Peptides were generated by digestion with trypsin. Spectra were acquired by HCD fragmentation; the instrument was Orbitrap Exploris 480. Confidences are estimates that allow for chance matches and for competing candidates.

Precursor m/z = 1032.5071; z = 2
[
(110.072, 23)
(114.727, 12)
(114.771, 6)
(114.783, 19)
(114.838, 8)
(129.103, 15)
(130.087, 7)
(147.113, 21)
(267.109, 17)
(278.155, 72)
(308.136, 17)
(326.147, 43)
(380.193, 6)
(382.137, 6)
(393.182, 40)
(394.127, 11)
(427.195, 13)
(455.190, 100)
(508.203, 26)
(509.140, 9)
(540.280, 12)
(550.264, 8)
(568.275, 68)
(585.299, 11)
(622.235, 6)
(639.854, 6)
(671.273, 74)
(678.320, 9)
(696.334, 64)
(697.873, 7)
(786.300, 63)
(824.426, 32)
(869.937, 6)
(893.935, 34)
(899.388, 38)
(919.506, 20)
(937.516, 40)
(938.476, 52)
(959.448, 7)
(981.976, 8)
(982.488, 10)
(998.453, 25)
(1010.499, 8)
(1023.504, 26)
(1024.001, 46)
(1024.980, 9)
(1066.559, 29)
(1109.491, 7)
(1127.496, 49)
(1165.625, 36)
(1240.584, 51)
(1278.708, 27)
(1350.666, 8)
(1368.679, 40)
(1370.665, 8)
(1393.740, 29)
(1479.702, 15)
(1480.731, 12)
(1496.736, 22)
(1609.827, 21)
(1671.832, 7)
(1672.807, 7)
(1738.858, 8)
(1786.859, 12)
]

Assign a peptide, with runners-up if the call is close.
TSHELQKIEVIDYDDMK
Certainty: very high, 99%

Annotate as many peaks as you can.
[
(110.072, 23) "imm(H)"
(114.727, 12) "?"
(114.771, 6) "?"
(114.783, 19) "?"
(114.838, 8) "?"
(129.103, 15) "y1-H2O"
(130.087, 7) "y1-NH3"
(147.113, 21) "y1"
(267.109, 17) "int HE"
(278.155, 72) "y2"
(308.136, 17) "b3-H2O"
(326.147, 43) "b3"
(380.193, 6) "int HEL"
(382.137, 6) "?"
(393.182, 40) "y3"
(394.127, 11) "int DYD"
(427.195, 13) "a4"
(455.190, 100) "b4"
(508.203, 26) "y4"
(509.140, 9) "?"
(540.280, 12) "a5"
(550.264, 8) "b5-H2O"
(568.275, 68) "b5"
(585.299, 11) "?"
(622.235, 6) "?"
(639.854, 6) "b11++"
(671.273, 74) "y5"
(678.320, 9) "b6-H2O"
(696.334, 64) "b6"
(697.873, 7) "?"
(786.300, 63) "y6"
(824.426, 32) "b7"
(869.937, 6) "y14++"
(893.935, 34) "b15++"
(899.388, 38) "y7"
(919.506, 20) "b8-H2O"
(937.516, 40) "b8"
(938.476, 52) "y15++"
(959.448, 7) "b16++"
(981.976, 8) "y16++"
(982.488, 10) "?"
(998.453, 25) "y8"
(1010.499, 8) "?"
(1023.504, 26) "parent-H2O++"
(1024.001, 46) "parent-NH3++"
(1024.980, 9) "?"
(1066.559, 29) "b9"
(1109.491, 7) "y9-H2O"
(1127.496, 49) "y9"
(1165.625, 36) "b10"
(1240.584, 51) "y10"
(1278.708, 27) "b11"
(1350.666, 8) "y11-H2O"
(1368.679, 40) "y11"
(1370.665, 8) "?"
(1393.740, 29) "b12"
(1479.702, 15) "y12-NH3"
(1480.731, 12) "?"
(1496.736, 22) "y12"
(1609.827, 21) "y13"
(1671.832, 7) "b14"
(1672.807, 7) "?"
(1738.858, 8) "y14"
(1786.859, 12) "b15"
]

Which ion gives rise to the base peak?
The ion b4 gives the peak at m/z 455.190; it corresponds to the first 4 residues (TSHE), charge 1+.

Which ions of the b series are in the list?
b3, b4, b5, b6, b7, b8, b9, b10, b11, b12, b14, b15 and b16.

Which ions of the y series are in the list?
y1, y2, y3, y4, y5, y6, y7, y8, y9, y10, y11, y12, y13, y14, y15 and y16.

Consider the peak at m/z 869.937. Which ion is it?
The identity of the m/z 869.937 peak is y14++: the last 14 residues (ELQKIEVIDYDDMK), charge 2+.